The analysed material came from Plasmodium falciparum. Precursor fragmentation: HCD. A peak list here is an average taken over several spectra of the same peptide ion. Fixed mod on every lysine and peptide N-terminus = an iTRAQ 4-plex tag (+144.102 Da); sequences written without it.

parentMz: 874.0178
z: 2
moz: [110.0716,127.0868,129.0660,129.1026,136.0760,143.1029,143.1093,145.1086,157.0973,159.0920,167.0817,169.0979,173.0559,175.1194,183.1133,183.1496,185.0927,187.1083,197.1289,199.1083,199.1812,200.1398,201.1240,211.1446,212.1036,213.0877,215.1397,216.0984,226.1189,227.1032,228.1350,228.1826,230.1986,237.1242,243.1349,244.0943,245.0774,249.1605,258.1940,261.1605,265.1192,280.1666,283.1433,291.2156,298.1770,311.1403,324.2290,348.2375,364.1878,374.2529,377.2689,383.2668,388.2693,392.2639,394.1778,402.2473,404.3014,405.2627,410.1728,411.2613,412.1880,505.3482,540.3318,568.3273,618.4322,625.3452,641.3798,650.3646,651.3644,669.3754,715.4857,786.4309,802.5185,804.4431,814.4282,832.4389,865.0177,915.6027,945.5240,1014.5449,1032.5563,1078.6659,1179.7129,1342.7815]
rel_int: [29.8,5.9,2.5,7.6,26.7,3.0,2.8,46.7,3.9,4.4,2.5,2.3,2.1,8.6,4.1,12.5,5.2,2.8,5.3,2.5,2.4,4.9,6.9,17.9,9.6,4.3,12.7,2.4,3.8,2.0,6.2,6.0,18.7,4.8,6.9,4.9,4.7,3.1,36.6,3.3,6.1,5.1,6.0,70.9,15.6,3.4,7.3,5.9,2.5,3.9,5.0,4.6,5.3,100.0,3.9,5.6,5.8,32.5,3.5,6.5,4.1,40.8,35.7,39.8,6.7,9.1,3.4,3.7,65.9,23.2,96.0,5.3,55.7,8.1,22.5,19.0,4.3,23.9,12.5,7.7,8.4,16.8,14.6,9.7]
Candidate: LFYTYLSPLITK
Confidence: 99%
Other candidates: none found
Calculated mass: 1746.0211 Da
Residues the ladder does not order: none
Interpreted peaks:
y2 392.2639
y5 715.4857
y1 291.2156
b4-H2O 651.3644
y6 802.5185
cleaved tag 145.1086
y3 505.3482
b3 568.3273
b1 258.1940
a3 540.3318
b2 405.2627
Y immonium 136.0760
y7 915.6027
b4 669.3754
b5-H2O 814.4282
b5 832.4389
a1 230.1986
internal PL 211.1446
y8 1078.6659
internal LSP 298.1770
y9 1179.7129
internal IT 215.1397
b6 945.5240
internal PL-CO 183.1496
y10 1342.7815
b7 1032.5563
a5 804.4431
b7-H2O 1014.5449
internal PLI 324.2290
internal LS 201.1240
y4 618.4322
internal LSPL 411.2613
internal YT 265.1192
internal FY-CO 283.1433
internal IT-H2O 197.1289
internal SP 185.0927
internal LSP-H2O 280.1666
a2 377.2689
internal YT-CO 237.1242
parent-H2O++ 865.0177
internal FYT 412.1880
internal LS-H2O 183.1133
internal SP-CO 157.0973
internal FYT-H2O 394.1778
y2-H2O 374.2529
internal FY 311.1403
a4 641.3798
internal SP-H2O 167.0817
internal YLS 364.1878